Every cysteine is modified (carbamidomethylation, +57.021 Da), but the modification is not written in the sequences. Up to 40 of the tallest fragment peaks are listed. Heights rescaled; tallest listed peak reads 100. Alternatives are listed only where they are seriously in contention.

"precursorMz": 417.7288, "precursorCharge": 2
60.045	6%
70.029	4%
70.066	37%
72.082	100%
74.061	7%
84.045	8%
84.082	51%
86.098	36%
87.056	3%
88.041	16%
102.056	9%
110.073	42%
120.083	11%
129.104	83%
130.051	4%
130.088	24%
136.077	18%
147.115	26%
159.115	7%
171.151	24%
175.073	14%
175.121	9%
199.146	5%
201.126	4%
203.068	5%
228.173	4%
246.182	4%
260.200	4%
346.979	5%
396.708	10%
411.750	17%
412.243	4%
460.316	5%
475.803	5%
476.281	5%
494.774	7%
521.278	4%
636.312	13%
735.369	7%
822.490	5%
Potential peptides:
- VVDCTIK (weak, 50%)
- VVDCTLK (weak, 50%)
Annotation (best match): [(147.115, "y1"), (260.200, "y2"), (521.278, "y4"), (636.312, "y5"), (735.369, "y6"), (199.146, "b2"), (129.104, "y1-H2O"), (130.088, "y1-NH3"), (171.151, "a2"), (72.082, "imm V"), (74.061, "imm T"), (84.082, "imm K-NH3"), (86.098, "imm L/I"), (88.041, "imm D")]

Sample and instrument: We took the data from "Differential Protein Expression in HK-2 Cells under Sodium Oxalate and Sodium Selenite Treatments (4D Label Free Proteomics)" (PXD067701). The sample was taken from Homo sapiens. The sample: strain: HK-2; material: cells. The protease here was trypsin. Data were collected with HCD fragmentation on Q Exactive.